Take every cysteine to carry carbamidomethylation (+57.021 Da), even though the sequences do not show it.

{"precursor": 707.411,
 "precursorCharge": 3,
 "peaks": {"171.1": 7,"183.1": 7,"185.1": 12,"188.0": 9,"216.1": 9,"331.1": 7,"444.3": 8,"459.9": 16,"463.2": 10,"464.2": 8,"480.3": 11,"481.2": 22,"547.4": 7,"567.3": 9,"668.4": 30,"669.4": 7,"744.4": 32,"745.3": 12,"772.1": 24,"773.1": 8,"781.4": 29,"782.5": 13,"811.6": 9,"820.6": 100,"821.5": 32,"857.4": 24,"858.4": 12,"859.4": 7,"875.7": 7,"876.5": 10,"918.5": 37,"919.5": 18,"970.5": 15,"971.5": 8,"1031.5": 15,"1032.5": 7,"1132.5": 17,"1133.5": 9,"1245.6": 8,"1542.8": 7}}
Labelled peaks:
  185.1 y1
  480.3 y4
  567.3 y5
  668.4 y6
  781.4 y7
  918.5 y8
  459.9 y8++
  1031.5 y9
  1132.5 y10
  1245.6 y11
  1542.8 y14
  772.1 y14++
  820.6 y15++
  547.4 y15+++
  216.1 b2
  481.2 b4
  811.6 y15-H2O++
  857.4 b8-H2O
  970.5 b9-H2O
  188.0 a2
  463.2 b4-H2O or y4-NH3
  669.4 y6 isotope
  782.5 y7 isotope
  919.5 y8 isotope
  971.5 b9-H2O isotope
  1032.5 y9 isotope
  1133.5 y10 isotope
Matches:
* NTK[Label:13C(6)15N(2)]EPPLSLTIHLTSPVVR[Label:13C(6)15N(4)] | 99%
Calculated monoisotopic mass: 2119.2120 Da | Cleavages seen: 12 of 18 | Taxon: Homo sapiens | Neutral mass: 2119.211 Da

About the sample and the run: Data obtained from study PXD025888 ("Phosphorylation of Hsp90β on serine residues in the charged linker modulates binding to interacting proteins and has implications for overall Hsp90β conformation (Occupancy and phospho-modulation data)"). Taxonomy: Homo sapiens. Instrument used: Orbitrap Fusion. Fragment masses are of low resolution, good to about 0.5 m/z.